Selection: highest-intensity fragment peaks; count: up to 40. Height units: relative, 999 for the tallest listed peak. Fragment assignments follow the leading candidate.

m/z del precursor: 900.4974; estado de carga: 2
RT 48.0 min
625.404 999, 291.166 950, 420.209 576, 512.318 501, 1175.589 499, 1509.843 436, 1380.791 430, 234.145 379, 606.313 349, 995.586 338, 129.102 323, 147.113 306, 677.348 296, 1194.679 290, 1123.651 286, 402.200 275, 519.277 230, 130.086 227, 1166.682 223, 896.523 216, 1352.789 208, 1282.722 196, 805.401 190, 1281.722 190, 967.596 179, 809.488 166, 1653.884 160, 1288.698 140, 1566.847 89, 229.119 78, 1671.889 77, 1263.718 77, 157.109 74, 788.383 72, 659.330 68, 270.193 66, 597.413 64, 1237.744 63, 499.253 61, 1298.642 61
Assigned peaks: 129.102: y1-H2O | 130.086: y1-NH3 | 147.113: y1 | 229.119: internal VE | 234.145: y2 | 270.193: b2 | 291.166: y3 | 402.200: y4-H2O | 420.209: y4 | 499.253: internal PSSVQ | 512.318: b4 | 519.277: y5 | 597.413: a5 | 606.313: y6 | 625.404: b5 | 659.330: y7-H2O | 677.348: y7 | 788.383: y8-NH3 | 805.401: y8 | 809.488: b7 | 896.523: b8 | 967.596: a9 | 995.586: b9 | 1123.651: b10 | 1166.682: a11 | 1175.589: y12 | 1194.679: b11 | 1263.718: b12-H2O | 1281.722: b12 | 1282.722: b12 13C | 1352.789: a13 | 1380.791: b13 | 1509.843: b14 | 1566.847: b15 | 1653.884: b16
Proposed sequence: RIIEIPSSVQASVEGSK [very high]
Modified residues: none; Mass error: +0.8 ppm; Cleavages seen: 13 of 16; Order taken from the database: R1-I2, I3-E4, P6-S7

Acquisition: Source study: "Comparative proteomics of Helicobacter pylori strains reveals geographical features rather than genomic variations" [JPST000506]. Sample conditions: organism: Helicobacter pylori. Proteolysis: trypsin.